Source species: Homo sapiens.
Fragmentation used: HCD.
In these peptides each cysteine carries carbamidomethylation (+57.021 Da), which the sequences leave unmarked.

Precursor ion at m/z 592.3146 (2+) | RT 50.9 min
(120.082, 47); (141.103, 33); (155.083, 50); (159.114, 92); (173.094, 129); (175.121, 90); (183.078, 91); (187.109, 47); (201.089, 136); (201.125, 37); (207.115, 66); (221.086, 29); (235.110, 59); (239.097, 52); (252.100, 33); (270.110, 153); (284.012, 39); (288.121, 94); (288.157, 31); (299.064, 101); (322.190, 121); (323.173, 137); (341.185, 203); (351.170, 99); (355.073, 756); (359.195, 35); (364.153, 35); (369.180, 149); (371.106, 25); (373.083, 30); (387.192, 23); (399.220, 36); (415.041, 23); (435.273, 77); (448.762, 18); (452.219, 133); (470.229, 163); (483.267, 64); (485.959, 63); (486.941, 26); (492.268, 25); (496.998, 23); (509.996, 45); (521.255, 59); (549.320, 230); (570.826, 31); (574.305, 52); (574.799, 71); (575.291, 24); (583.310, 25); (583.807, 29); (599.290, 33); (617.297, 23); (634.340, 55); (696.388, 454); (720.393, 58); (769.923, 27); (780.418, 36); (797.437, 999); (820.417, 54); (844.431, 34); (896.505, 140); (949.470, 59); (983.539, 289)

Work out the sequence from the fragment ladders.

The uncharged mass of the precursor at m/z 592.3146 (2+) is 1182.615 Da.

Take water plus a proton (19.018) as the start and read the y series from the C-terminus:
y1 175.121: +156.103 = R
y2 322.190: +147.069 = F
y3 435.273: +113.083 = L/I
y4 549.320: +114.047 = N
y5 696.388: +147.068 = F
y6 797.437: +101.049 = T
y7 896.505: +99.068 = V
y8 983.539: +87.034 = S
MH+ - last y ion: 200.08 = a mass that would fit A + E

The b ions, taken from the N-terminus, build up from a proton (1.007):
b2 201.089: +200.082 = a mass that would fit A + E
b3 288.121: +87.032 = S
b4 387.192: +99.071 = V

That gives [gap 200.082]SVTFNLFR; these steps do not settle the rest. L = Leu or Ile.

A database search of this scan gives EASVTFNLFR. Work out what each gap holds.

- EA: calculated 200.080, observed 200.082
Total: 1182.603 Da calculated, 1182.615 Da from the precursor.

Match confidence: high
Fragment assignments:
F immonium: 120.08
int. SV-CO: 159.11
a2: 173.09
y1: 175.12
b2-H2O: 183.08
int. SV: 187.11
b2: 201.09
int. VT: 201.13
b3-H2O: 270.11
b3: 288.12
int. SVT: 288.16
y2: 322.19
a4: 359.20
b4-H2O: 369.18
b4: 387.19
y6^2+: 399.22
y3: 435.27
b5-H2O: 470.23
y8-H2O^2+: 483.27
y8^2+: 492.27
y4: 549.32
prec-H2O^2+: 583.31
prec-H2O^2+ isotope: 583.81
b6-H2O: 617.30
y5: 696.39
y6-NH3: 780.42
y6: 797.44
b8-H2O: 844.43
y7: 896.51
y8: 983.54